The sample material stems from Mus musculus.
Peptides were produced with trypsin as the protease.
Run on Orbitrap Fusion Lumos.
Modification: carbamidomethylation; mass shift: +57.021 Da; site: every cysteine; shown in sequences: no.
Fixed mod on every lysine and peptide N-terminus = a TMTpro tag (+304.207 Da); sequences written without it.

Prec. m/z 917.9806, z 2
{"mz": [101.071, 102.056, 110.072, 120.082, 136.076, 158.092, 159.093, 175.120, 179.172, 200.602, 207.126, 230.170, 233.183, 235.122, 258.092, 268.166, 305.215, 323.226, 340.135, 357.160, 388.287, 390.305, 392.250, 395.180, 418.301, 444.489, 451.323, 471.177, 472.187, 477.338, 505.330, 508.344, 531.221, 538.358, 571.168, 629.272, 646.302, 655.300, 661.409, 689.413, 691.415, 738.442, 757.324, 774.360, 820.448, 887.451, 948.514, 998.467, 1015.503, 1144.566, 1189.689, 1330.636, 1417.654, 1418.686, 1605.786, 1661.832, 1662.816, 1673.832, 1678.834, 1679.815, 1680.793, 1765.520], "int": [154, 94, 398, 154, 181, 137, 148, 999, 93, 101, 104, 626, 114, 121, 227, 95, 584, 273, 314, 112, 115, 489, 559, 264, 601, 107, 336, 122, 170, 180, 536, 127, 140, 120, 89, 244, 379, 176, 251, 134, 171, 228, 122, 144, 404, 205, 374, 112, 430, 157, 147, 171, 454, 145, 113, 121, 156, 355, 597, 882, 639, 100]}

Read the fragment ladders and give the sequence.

Taking the precursor at m/z 917.9806 with its charge of 2+, we get a neutral mass of 1833.947 Da.

Stepping through the y ions from the C-terminus, beginning from water plus a proton (19.018):
y1 175.120: +156.102 = R
y ion 646.302: +471.182 = a stretch of undetermined residues
y ion 774.360: +128.058 = Q
y ion 887.451: +113.091 = L/I
y ion 1015.503: +128.052 = Q
y ion 1330.636: +315.133 = possibly E + W
y ion 1417.654: +87.018 = S
Last y ion to whole peptide (MH+): 417.30 = L/I with the terminal +304.21

b series (read from the N-terminus; start 1.007, a proton):
b1 418.301: +417.294 = L/I with the terminal +304.21
b2 505.330: +87.029 = S
b3 691.415: +186.085 = W
b4 820.448: +129.033 = E
b5 948.514: +128.066 = Q

So far the sequence reads LSWEQLQ[471.182]R, with masses in place of the unread parts. L is written for L/I.

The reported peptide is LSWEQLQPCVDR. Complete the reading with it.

471.182 Da is PC(cam)VD, whose residues add up to 471.179.
Peptide mass: 1833.937 Da (calculated).

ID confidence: 99%
Ion assignments:
imm(Q): 101.071
imm(E): 102.056
y1-NH3: 158.092
imm(W): 159.093
y1: 175.120
whole tag: 305.215
int(PCV): 357.160
a1: 390.305
b1: 418.301
int(PCVD): 472.187
a2: 477.338
b2: 505.330
int(SWEQ): 531.221
y5-NH3: 629.272
y5: 646.302
b3: 691.415
y6-NH3: 757.324
y6: 774.360
b4: 820.448
y7: 887.451
b5: 948.514
y8-NH3: 998.467
y8: 1015.503
y10: 1330.636
y11: 1417.654